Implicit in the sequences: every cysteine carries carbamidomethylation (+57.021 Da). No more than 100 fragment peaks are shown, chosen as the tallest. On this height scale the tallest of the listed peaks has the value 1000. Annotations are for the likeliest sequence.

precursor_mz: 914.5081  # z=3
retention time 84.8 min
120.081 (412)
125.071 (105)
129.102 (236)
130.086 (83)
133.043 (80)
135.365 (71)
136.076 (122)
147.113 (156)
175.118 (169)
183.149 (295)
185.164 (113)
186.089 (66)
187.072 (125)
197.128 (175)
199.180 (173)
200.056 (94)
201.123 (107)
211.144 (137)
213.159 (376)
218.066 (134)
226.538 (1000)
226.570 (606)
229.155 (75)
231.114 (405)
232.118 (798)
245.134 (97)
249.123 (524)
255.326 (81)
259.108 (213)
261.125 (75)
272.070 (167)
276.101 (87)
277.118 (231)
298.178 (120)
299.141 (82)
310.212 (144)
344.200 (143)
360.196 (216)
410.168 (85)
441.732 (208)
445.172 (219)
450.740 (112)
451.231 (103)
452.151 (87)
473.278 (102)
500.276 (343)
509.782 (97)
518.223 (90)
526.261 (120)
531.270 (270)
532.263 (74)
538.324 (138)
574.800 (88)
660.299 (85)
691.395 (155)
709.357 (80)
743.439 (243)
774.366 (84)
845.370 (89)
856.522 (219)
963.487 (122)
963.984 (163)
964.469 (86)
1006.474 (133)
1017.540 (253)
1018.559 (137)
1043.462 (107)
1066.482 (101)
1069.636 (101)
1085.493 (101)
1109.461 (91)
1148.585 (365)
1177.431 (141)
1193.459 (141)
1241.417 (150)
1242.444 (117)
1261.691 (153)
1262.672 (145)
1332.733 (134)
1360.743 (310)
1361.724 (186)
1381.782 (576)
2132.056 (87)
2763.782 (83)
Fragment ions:
ion	m/z
y1 +K	147.113
y8	743.439
y9 +I	856.522
y11 +NV	1069.636
y15	1381.782
y15++	691.395
b10	1017.540
b11 +M	1148.585
b11++	574.800
b12 +I	1261.691
b13 +V	1360.743
y1-H2O	129.102
y1-NH3	130.086
b9-H2O++	450.740
b9-NH3++	451.231
b10-H2O++	500.276
int IVP	310.212
int VMI	344.200
int PGSANV	526.261
F immonium	120.081
Proposed peptide: RALNGGFTTVMIVPGSANVIGGQGAIIK - probable
Mods: none | Monoisotopic mass: 2740.5058 Da | Precursor error: -1.2 ppm | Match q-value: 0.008 | Protein match: Amidohydrolase, imidazolonepropionase (Ferpe_0662, H9UB97) | Position in protein: 103-130 | Taxon: Fervidobacterium pennivorans | Measured neutral mass: 2740.502 Da | Order not shown by the fragments: R1-V10, P14-A17, N18-V19, G21-I27

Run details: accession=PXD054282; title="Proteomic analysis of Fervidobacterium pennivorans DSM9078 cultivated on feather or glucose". Origin (species): Fervidobacterium pennivorans DSM 9078. Experimental condition: strain: DSM 9078; genome: CP003260. Protease used: trypsin. The measurements were made on Orbitrap Exploris 480.